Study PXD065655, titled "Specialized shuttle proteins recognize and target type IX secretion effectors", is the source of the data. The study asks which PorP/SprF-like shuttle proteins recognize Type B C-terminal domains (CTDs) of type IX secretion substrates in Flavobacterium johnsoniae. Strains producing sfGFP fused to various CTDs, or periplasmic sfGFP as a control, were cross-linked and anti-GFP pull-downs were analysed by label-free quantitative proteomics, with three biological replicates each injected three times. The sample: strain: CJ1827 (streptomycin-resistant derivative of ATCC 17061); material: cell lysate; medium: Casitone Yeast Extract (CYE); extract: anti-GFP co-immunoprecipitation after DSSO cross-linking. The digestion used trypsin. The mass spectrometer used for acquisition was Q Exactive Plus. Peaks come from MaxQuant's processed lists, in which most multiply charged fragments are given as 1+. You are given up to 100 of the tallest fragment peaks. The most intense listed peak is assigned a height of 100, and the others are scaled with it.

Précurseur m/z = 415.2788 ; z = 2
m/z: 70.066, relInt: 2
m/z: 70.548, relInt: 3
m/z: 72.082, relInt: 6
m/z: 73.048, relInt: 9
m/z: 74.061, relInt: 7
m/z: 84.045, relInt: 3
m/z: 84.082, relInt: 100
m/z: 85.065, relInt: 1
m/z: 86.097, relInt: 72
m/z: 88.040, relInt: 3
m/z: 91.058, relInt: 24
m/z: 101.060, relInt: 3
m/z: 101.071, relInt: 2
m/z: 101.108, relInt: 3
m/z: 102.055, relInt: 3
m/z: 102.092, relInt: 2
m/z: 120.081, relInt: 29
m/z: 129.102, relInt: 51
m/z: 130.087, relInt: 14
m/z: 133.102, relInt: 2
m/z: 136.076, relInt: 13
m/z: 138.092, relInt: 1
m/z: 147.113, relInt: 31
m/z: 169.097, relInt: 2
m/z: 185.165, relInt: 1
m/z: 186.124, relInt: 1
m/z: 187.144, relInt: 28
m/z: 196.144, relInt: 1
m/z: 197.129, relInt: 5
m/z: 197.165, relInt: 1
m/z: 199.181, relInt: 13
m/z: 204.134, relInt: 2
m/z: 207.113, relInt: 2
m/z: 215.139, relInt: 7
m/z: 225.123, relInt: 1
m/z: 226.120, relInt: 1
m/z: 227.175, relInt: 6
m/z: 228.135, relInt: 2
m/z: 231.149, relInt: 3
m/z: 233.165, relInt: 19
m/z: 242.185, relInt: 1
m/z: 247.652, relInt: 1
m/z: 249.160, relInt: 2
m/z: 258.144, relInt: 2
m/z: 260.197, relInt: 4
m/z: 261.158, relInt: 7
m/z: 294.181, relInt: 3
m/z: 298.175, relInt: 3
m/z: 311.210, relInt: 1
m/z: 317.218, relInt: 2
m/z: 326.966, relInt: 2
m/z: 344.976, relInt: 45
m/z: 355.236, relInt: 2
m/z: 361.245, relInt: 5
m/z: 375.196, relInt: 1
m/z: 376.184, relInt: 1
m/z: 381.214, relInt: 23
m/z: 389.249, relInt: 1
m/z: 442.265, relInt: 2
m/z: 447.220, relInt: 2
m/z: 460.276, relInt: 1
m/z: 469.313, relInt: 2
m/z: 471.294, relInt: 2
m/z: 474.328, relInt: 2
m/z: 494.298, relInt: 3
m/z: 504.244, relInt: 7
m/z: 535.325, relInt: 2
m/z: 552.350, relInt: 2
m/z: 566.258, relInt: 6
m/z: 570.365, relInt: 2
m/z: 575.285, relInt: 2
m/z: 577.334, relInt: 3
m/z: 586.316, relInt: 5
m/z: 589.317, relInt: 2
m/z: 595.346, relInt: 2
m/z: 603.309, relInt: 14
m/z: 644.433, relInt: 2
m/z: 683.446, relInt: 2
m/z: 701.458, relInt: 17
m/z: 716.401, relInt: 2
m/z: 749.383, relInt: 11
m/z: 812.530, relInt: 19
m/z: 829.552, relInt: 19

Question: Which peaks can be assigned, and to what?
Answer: 147.113 = y1 +K; 260.197 = y2 +L; 361.245 = y3 +T; 474.328 = y4 +I; 644.433 = y6 +GI; 701.458 = y7 +G; 186.124 = b2 +KG; 469.313 = b5 +GII; 570.365 = b6 +T; 683.446 = b7 +L; 129.102 = y1-H2O; 130.087 = y1-NH3; 242.185 = y2-H2O; 169.097 = b2-NH3; 226.120 = b3-NH3; 552.350 = b6-H2O; 101.108 = a1; 829.552 = p; 228.135 = int. GGI; 74.061 = immonium T; 84.082 = immonium K-NH3; 86.097 = immonium L/I

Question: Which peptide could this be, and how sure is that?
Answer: KGGIITLK
Confidence in the match: 99%

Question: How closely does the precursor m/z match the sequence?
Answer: With a calculated m/z of 415.2789, the error comes to -0.3 ppm.

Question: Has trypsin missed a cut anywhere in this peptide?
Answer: The peptide has 1, after K1.